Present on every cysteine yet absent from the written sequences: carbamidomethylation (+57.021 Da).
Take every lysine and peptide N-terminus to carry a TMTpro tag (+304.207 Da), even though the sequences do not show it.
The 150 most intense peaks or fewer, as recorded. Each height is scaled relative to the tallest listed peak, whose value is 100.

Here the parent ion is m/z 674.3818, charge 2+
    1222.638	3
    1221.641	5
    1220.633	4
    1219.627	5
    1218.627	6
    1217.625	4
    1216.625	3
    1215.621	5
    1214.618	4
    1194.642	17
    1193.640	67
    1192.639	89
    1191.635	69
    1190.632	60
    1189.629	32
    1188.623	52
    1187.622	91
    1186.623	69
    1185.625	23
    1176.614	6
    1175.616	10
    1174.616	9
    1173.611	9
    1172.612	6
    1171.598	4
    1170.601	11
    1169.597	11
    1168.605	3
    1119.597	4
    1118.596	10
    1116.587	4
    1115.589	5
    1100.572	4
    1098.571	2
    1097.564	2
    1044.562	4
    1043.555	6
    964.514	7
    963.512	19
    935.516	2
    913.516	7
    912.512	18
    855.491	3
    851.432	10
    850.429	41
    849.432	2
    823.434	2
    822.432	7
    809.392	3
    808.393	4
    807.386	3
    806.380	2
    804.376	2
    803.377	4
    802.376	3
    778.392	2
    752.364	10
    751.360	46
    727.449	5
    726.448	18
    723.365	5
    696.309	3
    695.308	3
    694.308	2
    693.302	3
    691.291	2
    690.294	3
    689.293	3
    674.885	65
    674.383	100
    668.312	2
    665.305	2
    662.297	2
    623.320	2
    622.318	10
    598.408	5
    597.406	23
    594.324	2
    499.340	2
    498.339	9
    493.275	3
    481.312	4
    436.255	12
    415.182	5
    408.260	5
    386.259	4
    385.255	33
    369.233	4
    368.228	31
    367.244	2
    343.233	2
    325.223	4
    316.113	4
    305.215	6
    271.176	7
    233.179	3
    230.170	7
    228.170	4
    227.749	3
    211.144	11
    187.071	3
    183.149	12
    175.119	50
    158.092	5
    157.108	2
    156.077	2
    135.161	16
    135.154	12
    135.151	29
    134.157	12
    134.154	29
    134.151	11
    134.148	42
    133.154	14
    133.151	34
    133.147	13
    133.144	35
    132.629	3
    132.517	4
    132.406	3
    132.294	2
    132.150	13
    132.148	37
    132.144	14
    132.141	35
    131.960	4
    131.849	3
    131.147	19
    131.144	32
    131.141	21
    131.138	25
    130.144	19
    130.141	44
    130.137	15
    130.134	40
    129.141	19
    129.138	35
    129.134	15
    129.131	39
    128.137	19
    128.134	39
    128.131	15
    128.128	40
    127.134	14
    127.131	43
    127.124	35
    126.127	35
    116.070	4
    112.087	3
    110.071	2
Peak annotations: 175.12 is y1 | 385.26 is y3 | 498.34 is y4 | 597.41 is y5 | 726.45 is y6 | 855.49 is y7 | 912.51 is y8 | 436.26 is b1 | 493.28 is b2 | 622.32 is b3 | 751.36 is b4 | 850.43 is b5 | 963.51 is b6 | 157.11 is y1-H2O | 158.09 is y1-NH3 | 271.18 is y2-NH3 | 367.24 is y3-H2O | 368.23 is y3-NH3 | 481.31 is y4-NH3 | 408.26 is a1 | 594.32 is a3 | 723.37 is a4 | 822.43 is a5 | 935.52 is a6 | 674.38 is parent^2+ | 316.11 is internal GEE | 415.18 is internal GEEV | 112.09 is imm. R-NH3 | 305.22 is intact tag | 126.13 is reporter ion | 127.12 is reporter ion | 127.13 is reporter ion | 127.13 is reporter ion | 128.13 is reporter ion | 128.13 is reporter ion | 128.13 is reporter ion | 128.14 is reporter ion | 129.13 is reporter ion | 129.13 is reporter ion | 129.14 is reporter ion | 129.14 is reporter ion | 130.13 is reporter ion | 130.14 is reporter ion | 130.14 is reporter ion | 130.14 is reporter ion | 131.14 is reporter ion | 131.14 is reporter ion | 131.14 is reporter ion | 131.15 is reporter ion | 132.14 is reporter ion | 132.14 is reporter ion | 132.15 is reporter ion | 132.15 is reporter ion | 133.14 is reporter ion | 133.15 is reporter ion | 133.15 is reporter ion | 133.15 is reporter ion | 134.15 is reporter ion | 134.15 is reporter ion | 134.15 is reporter ion | 134.16 is reporter ion | 135.15 is reporter ion | 135.15 is reporter ion | 135.16 is reporter ion | 369.23 is y3-NH3 13C | 386.26 is y3 13C | 499.34 is y4 13C | 598.41 is y5 13C | 623.32 is b3 13C | 674.89 is parent^2+ 13C | 727.45 is y6 13C | 752.36 is b4 13C | 823.43 is a5 13C | 851.43 is b5 13C | 913.52 is y8 13C | 964.51 is b6 13C
Putative IDs:
- MGEEVIPLR | 0.99
Molecular formula: C53[13C]7H103N13[15N]2O17S | Theoretical neutral mass: 1346.7553 Da | Precursor mass error: -4.6 ppm | Protein: La-related protein 7 (LARP7, Q4G0J3) | Protein positions: 369-377 | Observed mass: 1346.749 Da

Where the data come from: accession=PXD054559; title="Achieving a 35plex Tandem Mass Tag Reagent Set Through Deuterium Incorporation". Sampled organism(s): Homo sapiens. The peptides come from proteins digested with trypsin. MS2 fragmentation method: HCD.